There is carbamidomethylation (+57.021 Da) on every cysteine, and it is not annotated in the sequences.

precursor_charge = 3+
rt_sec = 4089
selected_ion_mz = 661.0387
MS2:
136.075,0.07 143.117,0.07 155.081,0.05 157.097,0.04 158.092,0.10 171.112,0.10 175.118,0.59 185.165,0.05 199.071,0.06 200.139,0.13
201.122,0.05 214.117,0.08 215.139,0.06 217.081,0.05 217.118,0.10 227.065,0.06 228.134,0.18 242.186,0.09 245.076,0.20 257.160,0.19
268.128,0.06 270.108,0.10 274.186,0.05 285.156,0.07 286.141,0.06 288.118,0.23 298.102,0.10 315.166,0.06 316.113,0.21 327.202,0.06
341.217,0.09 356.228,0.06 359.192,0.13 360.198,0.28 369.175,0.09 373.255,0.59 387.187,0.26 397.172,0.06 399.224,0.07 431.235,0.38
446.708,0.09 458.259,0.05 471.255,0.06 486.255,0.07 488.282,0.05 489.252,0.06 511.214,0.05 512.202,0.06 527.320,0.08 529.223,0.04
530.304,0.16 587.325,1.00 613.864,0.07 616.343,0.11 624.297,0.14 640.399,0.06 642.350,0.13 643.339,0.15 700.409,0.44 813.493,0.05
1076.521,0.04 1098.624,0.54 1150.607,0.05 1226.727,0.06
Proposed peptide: EDAVNILKPSTIIGVAGAGR 0.99
Theoretical neutral mass: 1980.1004 Da
Precursor error: -3.1 ppm
Explained intensity: 68%
Species: Homo sapiens
Measured neutral mass: 1980.094 Da
Residues whose order the peaks leave open: E1-D2, V4-N5, P9-T11, G17-G19
Identified fragments: 175.118 is y_1 +R; 360.198 is y_4 +GAG; 431.235 is y_5 +A; 530.304 is y_6 +V; 587.325 is y_7 +G; 700.409 is y_8 +I; 813.493 is y_9 +I; 1098.624 is y_12 +PST; 1226.727 is y_13 +K; 613.864 is y_13^2; 245.076 is b_2 +ED; 316.113 is b_3 +A; 529.223 is b_5 +VN; 158.092 is y_1-NH3; 227.065 is b_2-H2O; 298.102 is b_3-H2O; 397.172 is b_4-H2O; 511.214 is b_5-H2O; 512.202 is b_5-NH3; 624.297 is b_6-H2O; 1150.607 is b_11-H2O; 217.081 is a_2; 288.118 is a_3; 143.117 is internal AV-CO; 157.097 is internal GV; 171.112 is internal AV; 200.139 is internal NI-CO; 214.117 is internal VN; 215.139 is internal TI; 228.134 is internal NI; 242.186 is internal LK; 285.156 is internal AVN; 286.141 is internal DAV; 327.202 is internal VNI; 341.217 is internal NIL; 399.224 is internal PSTI

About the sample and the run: The sample was prepared from Homo sapiens. Recorded for this sample: clinical group: rheumatoid arthritis; material: CD14+ monocytes; treatment: tocilizumab; time: 4 months; method: LC-MS/MS Q Exactive. Acquired with HCD fragmentation.